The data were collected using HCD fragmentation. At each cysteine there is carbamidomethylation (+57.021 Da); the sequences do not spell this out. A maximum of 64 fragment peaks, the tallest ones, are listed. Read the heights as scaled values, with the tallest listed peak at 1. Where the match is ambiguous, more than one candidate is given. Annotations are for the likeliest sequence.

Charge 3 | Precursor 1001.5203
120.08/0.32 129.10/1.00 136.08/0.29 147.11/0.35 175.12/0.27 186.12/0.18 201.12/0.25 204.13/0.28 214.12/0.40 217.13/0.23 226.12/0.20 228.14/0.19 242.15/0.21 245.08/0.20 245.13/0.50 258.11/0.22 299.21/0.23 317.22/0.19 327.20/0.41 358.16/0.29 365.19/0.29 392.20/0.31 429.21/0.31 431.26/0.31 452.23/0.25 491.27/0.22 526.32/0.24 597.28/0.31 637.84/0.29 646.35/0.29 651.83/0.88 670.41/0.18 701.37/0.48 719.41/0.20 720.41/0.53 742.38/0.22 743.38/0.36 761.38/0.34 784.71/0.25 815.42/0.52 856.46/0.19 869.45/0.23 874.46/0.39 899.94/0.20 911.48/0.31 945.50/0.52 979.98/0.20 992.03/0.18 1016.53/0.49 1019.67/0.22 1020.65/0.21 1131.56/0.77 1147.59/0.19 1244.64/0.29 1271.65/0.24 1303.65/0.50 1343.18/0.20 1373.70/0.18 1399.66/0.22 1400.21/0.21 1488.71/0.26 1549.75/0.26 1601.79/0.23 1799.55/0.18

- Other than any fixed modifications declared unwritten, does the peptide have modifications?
  Yes. What should be reported: carbamylation on the N-terminus.

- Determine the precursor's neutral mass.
  It is 3001.539 Da, since (m/z − 1.00728) × 3 gives that value.

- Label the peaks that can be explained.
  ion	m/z
y1	147.11
y2	204.13
y3	317.22
y4	431.26
y6	646.35
y7	761.38
y8	874.46
y9	945.50
y10	1016.53
y11	1131.56
y12	1244.64
y13	1373.70
y14	1488.71
y15	1601.79
b2	228.14
b3	365.19
b4	452.23
b6	743.38
b8	911.48
b11^2+	651.83
b12^2+	701.37
b14^2+	815.42
b25^2+	1400.21
y1-H2O	129.10
y2-H2O	186.12
y3-H2O	299.21
y8-H2O	856.46
b5-H2O	597.28
internal PF-CO	217.13
internal DE	245.08
internal PF	245.13
internal DAA	258.11
internal LDE	358.16
internal PFF	392.20
internal PFFV	491.27
F immonium	120.08
Y immonium	136.08

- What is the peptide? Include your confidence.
  - [Carbamyl]-AIHSYKPAPFFVLDEIDAALDNTNIGK (confidence 0.99)

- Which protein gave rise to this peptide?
  Structural maintenance of chromosomes protein 1A (SMC1A, Q14683), residues 1143 to 1169.